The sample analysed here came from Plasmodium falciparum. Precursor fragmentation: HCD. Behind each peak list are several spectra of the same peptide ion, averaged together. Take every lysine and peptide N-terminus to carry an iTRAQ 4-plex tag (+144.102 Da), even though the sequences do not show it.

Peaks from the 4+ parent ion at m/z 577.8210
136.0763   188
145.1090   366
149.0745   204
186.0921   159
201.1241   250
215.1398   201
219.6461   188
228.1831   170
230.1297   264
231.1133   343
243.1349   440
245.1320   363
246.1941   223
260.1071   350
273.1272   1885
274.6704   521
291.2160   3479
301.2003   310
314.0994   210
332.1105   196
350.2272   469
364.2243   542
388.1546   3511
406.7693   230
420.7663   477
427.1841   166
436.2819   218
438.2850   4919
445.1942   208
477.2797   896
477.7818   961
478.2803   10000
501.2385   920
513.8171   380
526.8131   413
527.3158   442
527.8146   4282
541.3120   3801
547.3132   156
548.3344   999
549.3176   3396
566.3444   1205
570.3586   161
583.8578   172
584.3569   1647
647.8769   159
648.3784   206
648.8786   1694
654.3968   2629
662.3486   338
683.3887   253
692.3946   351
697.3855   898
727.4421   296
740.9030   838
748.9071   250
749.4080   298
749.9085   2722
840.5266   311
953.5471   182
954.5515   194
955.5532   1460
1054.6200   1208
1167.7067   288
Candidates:
1) KYFLDVLESDLMQFK	secure
PTMs: only the fixed ones
Chemical formula: C100[13C]9H170N21[15N]3O28S
Explained intensity: 67%
Taxon: Plasmodium falciparum
Peak identities: imm. Y (136.0763), tag ion (145.1090), int LE-CO (215.1398), y2++ (219.6461), int LE (243.1349), int LM (245.1320), int MQ (260.1071), y1 (291.2160), int ESD-H2O (314.0994), int ESD (332.1105), b3++ (364.2243), b4++ (420.7663), y2 (438.2850), int LESD (445.1942), b5++ (478.2803), b6++ (527.8146), y3-H2O (548.3344), y3-NH3 (549.3176), y3 (566.3444), b7++ (584.3569), b8++ (648.8786), b9-H2O++ (683.3887), b9++ (692.3946), y4 (697.3855), b3 (727.4421), b10-H2O++ (740.9030), b10++ (749.9085), b4 (840.5266), b5 (955.5532), b6 (1054.6200), b7 (1167.7067)